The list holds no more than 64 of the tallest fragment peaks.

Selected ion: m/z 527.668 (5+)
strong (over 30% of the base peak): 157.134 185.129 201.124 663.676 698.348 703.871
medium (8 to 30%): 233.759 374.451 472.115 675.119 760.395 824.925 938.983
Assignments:
157.134  a2
185.129  b2
201.124  IS internal
698.348  y17+++
703.871  y11++
824.925  y13++
938.983  y15++
Proposed peptides:
1) AIEDISEDIELHRPYVDDVHLR, probability 0.60
2) another sequence or form, probability 0.40

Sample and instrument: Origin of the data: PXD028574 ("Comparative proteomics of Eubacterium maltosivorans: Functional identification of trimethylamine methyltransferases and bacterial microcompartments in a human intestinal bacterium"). The sample comes from Eubacterium maltosivorans. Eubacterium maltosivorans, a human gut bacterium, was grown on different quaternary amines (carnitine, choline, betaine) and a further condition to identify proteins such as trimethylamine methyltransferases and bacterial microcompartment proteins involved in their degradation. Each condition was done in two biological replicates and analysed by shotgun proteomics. Experimental condition: material: cells; medium: basal medium with 2.5 g/L peptone and 2.5 g/L yeast extract; treatment: carnitine; dose: 20 mM; time: late exponential phase. Digestion: trypsin. How were the spectra acquired? On Orbitrap Exploris 480, using HCD.